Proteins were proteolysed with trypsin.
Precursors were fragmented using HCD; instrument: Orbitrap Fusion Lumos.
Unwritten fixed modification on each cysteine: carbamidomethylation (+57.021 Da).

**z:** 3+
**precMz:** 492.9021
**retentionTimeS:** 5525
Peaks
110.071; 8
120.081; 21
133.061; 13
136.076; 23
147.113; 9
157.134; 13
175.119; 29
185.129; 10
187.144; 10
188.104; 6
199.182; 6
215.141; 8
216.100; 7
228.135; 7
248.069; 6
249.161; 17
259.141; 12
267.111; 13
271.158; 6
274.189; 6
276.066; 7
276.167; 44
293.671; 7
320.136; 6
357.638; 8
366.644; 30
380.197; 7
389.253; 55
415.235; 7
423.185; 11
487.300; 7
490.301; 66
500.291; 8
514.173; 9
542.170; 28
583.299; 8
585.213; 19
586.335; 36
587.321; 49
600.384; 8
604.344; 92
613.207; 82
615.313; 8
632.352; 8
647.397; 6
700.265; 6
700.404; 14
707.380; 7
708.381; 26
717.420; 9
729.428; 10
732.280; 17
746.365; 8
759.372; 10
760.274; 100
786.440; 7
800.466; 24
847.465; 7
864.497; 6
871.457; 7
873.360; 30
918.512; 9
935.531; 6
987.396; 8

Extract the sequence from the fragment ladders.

For precursor m/z 492.9021 and charge 3+: neutral mass 1475.684 Da.

y series, C-terminal residue first, counted from water plus a proton (19.018):
y1 175.119: +156.101 = R
y2 276.167: +101.048 = T
y3 389.253: +113.086 = L/I
y4 490.301: +101.048 = T
y5 604.344: +114.043 = N
y7 864.497: +260.153 = a gap that fits F + L/I (order open)
y8 935.531: +71.034 = A
From the end of the y ladder to the whole peptide (MH+): 541.16 = a stretch of undetermined residues

b series, read from the N-terminus, beginning at a proton (1.007):
b2 276.066: +275.059 = a gap that fits C(+57.02) + D (order open)
b4 542.170: +266.104 = a gap that fits E + H (order open)
b5 613.207: +71.037 = A
b6 760.274: +147.067 = F
b7 873.360: +113.086 = L/I
b8 987.396: +114.036 = N

These singly charged ions give only part of the sequence: [275.059 Da][266.104 Da]AFLNTLTR. Mass does not tell L from I, so L stands for either.

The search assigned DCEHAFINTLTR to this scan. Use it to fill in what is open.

275.059: DC(cam), 275.058 by calculation
266.104: EH, 266.102 by calculation
Whole peptide: calculated 1475.683 Da, measured 1475.684.

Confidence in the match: 99%
Peak labels: [(175.119, "y1"), (276.167, "y2"), (389.253, "y3"), (490.301, "y4"), (604.344, "y5"), (864.497, "y7"), (935.531, "y8"), (276.066, "b2"), (542.170, "b4"), (613.207, "b5"), (760.274, "b6"), (873.360, "b7"), (987.396, "b8"), (259.141, "y2-NH3"), (586.335, "y5-H2O"), (587.321, "y5-NH3"), (293.671, "y5-H2O++"), (700.404, "y6-NH3"), (847.465, "y7-NH3"), (918.512, "y8-NH3"), (248.069, "a2"), (514.173, "a4"), (585.213, "a5"), (732.280, "a6"), (187.144, "TL-CO internal"), (188.104, "NT-CO internal"), (215.141, "TL internal"), (216.100, "NT internal"), (228.135, "IN internal"), (267.111, "EH internal"), (110.071, "Imm-H"), (120.081, "Imm-F")]